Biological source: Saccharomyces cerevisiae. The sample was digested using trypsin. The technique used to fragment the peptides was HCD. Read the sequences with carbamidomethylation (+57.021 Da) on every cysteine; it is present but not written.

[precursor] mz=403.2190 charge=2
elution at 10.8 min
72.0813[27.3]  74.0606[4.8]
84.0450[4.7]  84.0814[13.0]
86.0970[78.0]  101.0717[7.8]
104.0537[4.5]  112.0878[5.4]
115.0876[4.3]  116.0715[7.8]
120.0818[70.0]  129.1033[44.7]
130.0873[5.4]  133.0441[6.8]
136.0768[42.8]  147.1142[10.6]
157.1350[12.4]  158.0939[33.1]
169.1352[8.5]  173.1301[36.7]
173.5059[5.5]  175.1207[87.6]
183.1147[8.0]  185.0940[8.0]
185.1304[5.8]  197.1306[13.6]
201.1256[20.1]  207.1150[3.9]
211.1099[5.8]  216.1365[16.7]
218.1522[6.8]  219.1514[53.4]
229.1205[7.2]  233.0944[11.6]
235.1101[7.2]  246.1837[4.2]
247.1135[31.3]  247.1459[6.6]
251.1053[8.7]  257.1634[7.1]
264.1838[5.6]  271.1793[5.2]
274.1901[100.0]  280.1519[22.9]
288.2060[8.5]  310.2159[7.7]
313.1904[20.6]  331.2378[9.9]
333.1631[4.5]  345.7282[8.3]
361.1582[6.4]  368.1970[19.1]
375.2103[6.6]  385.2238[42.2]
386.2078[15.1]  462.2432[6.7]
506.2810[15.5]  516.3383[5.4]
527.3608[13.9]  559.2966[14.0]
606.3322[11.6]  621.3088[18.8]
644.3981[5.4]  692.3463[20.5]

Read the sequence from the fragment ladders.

The precursor m/z of 403.2190 at charge 2+ translates to a neutral mass of 804.423 Da.

y series, read from the C-terminus, beginning at water plus a proton (19.018):
y1 175.1207: +156.1029 = R
y2 288.2060: +113.0853 = L/I
y4 506.2810: +218.0750 = possibly A + M(+15.99), or M + S (order not shown)
y5 621.3088: +115.0278 = D
y6 692.3463: +71.0375 = A
From the final y ion to the full peptide (MH+): 113.08 = L/I

That gives LAD[218.0750]LR; these steps do not settle the rest. L = Leu or Ile.

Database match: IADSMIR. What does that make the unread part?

218.0750: SM, 218.073 by calculation
Total: 804.416 Da calculated, 804.423 Da from the precursor.

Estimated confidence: high
Peak labels: L/I immonium = 86.0970, M immonium = 104.0537, R-NH3 immonium = 112.0878, a2 = 157.1350, y1-NH3 = 158.0939, y1 = 175.1207, b2 = 185.1304, y2-NH3 = 271.1793, y2 = 288.2060, y4 = 506.2810, y5 = 621.3088, y6 = 692.3463